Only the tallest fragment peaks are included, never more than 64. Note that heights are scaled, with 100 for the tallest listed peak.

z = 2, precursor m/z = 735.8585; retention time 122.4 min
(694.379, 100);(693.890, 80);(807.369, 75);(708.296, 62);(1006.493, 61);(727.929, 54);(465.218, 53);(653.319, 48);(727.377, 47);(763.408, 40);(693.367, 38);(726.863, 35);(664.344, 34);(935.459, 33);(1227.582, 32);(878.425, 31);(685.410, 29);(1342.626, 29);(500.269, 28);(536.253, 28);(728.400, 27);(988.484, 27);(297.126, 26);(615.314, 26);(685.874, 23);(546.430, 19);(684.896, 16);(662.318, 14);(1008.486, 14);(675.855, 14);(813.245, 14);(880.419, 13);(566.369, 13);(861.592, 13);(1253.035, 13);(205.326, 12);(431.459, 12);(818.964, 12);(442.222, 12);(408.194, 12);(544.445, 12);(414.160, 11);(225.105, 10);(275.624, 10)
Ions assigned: 297.13 [y2], 465.22 [y4], 536.25 [y5], 653.32 [b11 2+], 664.34 [y6], 708.30 [b5], 726.86 [prec-H2O 2+], 763.41 [y7], 807.37 [b6], 935.46 [b7], 988.48 [b8-H2O], 1006.49 [b8], 1227.58 [y10], 1342.63 [y11]
Likeliest peptide: KDWYDVKAPAMF 0.99
PTMs: none
Elemental formula: C70H99N15O18S
Error: +0.8 ppm
Share of listed intensity explained: 44%
Bonds covered: 8 of 11
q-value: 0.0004
Source protein: Small ribosomal subunit protein eS1 (RPS3A, P61247)

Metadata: This sample is of Homo sapiens origin. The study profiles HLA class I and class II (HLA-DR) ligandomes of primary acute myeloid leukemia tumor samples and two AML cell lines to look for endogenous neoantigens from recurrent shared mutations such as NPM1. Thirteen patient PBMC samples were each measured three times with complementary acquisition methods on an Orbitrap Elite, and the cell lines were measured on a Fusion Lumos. Sample conditions: material: peripheral blood mononuclear cells; clinical group: acute myeloid leukemia; extract: HLA-bound peptides (immunoprecipitation). Enzyme field: none; sample not digested. The technique used to fragment the peptides was CID.